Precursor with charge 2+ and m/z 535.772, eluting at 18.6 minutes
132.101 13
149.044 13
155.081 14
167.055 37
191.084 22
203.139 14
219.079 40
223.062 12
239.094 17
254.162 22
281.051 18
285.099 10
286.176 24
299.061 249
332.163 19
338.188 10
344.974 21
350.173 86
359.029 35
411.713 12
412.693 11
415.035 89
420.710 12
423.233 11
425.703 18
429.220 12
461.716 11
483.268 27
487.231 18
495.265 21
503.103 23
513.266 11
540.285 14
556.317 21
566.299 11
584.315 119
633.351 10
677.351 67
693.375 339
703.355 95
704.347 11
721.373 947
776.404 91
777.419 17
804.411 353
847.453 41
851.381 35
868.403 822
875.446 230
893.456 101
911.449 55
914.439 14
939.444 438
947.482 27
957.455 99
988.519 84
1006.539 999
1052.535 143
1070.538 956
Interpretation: RPTQTHM[Oxidation]AL
Confidence: confident
Alternative assignments: none close
PTMs: oxidation on M7
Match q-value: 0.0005
Order not fixed by the main ion series: T3-Q4
Annotation: y1 (132.101); y2 (203.139); b2 (254.162); y3-CH4SO (286.176); y3-H2O (332.163); y3 (350.173); y4-CH4SO (423.233); b7-H2O²⁺ (425.703); b8-NH3²⁺ (461.716); b4 (483.268); y4 (487.231); a5 (556.317); b5-H2O (566.299); b5 (584.315); a6 (693.375); b6-H2O (703.355); b6-NH3 (704.347); b6 (721.373); b7-CH4SO (804.411); b7-NH3 (851.381); b7 (868.403); b8-CH4SO (875.446); a8 (911.449); y8 (914.439); b8 (939.444); parent (1070.538)

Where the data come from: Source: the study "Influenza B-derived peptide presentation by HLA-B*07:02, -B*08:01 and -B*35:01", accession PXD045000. The material is from Homo sapiens. The study identifies influenza B virus peptides presented by HLA-B*07:02, -B*08:01 and -B*35:01, using C1R B-lymphoblastoid cells transfected with each allele, infected with influenza B or left uninfected, and profiling HLA class I immunopeptidomes. This deposit holds the uninfected C1R.B*07:02 and C1R.B*35:01 samples, each split into 9 peptide fraction pools. Sample conditions: strain: C1R.B*07:02; material: B-lymphoblastoid cells; genotype: transfected with HLA-B*07:02; treatment: uninfected; extract: HLA class I peptides immunopurified with W6/32 antibody; fraction: pool 2. The peptides were analyzed without enzymatic digestion. Tandem mass spectra were obtained on Q Exactive.